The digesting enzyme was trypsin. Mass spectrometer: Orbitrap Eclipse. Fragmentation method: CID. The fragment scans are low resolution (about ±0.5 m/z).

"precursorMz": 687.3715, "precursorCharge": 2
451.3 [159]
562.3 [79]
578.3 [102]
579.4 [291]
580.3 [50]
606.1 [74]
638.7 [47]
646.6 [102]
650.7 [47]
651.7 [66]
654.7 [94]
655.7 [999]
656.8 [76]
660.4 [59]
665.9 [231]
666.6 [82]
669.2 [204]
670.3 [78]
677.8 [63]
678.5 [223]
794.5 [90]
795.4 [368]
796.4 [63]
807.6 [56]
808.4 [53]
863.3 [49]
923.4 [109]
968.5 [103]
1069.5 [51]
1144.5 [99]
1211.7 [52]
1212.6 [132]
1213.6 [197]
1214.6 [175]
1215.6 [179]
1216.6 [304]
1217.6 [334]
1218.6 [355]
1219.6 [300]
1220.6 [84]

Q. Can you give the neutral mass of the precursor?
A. From (m/z − 1.00728) × 2 we get 1372.728 Da.

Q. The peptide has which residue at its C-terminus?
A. Lysine, symbol K.

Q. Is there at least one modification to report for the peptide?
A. Yes. Present: a TMTpro tag on the N-terminus, carbamidomethylation on C2 and a TMTpro tag on K7.

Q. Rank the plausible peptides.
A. [+304.2071]-TC[+57.0215]GGDQK[+304.2071], 0.95

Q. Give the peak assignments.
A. y1 = 451.3 | y2-NH3 = 562.3 | y2 = 579.4 | y2 iso1 = 580.3 | prec-H2O++ = 678.5 | b5 = 795.4 | b5 iso1 = 796.4 | b6 = 923.4 | y6 = 968.5

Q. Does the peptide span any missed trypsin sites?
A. None present.

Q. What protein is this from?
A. Phosphorylase b kinase regulatory subunit beta (PHKB, Q93100), residues 75 to 81.

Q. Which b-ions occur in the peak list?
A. b5 and b6.